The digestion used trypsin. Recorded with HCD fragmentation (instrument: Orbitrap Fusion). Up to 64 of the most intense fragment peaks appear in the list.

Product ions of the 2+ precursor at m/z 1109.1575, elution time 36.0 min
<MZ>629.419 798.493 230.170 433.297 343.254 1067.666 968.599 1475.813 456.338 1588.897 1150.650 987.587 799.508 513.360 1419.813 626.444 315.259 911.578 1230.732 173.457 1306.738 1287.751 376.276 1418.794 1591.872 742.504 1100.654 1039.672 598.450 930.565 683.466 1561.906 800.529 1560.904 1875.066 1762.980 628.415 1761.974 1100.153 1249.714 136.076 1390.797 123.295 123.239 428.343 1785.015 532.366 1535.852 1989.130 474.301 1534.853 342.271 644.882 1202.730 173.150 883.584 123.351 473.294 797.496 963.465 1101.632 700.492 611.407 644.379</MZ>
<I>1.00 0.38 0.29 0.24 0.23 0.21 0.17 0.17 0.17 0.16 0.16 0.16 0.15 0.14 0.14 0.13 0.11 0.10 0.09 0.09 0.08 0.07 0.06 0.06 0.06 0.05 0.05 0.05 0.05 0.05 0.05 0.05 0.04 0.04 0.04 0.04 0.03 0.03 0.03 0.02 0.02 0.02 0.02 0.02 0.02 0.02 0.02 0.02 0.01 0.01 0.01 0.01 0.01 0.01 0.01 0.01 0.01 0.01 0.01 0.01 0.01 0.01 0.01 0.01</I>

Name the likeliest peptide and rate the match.
[TMT6plex]-ILGLGDLGVYGMGIPVGK[TMT6plex]
Confidence: almost certain
Close rivals: -

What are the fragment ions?
- 136.076: immonium Y
- 230.170: intact tag
- 315.259: a1
- 343.254: b1
- 376.276: y1
- 428.343: a2
- 433.297: y2
- 456.338: b2
- 513.360: b3
- 532.366: y3
- 598.450: a4
- 611.407: y4-H2O
- 626.444: b4
- 629.419: y4
- 683.466: b5
- 742.504: y5
- 798.493: b6
- 883.584: a7
- 911.578: b7
- 930.565: y7
- 968.599: b8
- 987.587: y8
- 1039.672: a9
- 1067.666: b9
- 1100.153: precursor-H2O++
- 1100.654: precursor-NH3++
- 1150.650: y9
- 1202.730: a10
- 1230.732: b10
- 1249.714: y10
- 1287.751: b11
- 1306.738: y11
- 1390.797: a12
- 1418.794: b12
- 1419.813: y12
- 1475.813: b13
- 1534.853: y13
- 1535.852: y13 isotope
- 1560.904: a14
- 1561.906: a14 isotope
- 1588.897: b14
- 1591.872: y14
- 1761.974: y16
- 1762.980: y16 isotope
- 1785.015: b16
- 1875.066: y17

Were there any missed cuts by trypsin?
Missed sites: 0.

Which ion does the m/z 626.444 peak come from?
The signal at m/z 626.444 is annotated b4: the first 4 residues (ILGL), charge 1+.

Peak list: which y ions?
y1, y2, y3, y4, y5, y7, y8, y9, y10, y11, y12, y13, y14, y16 and y17.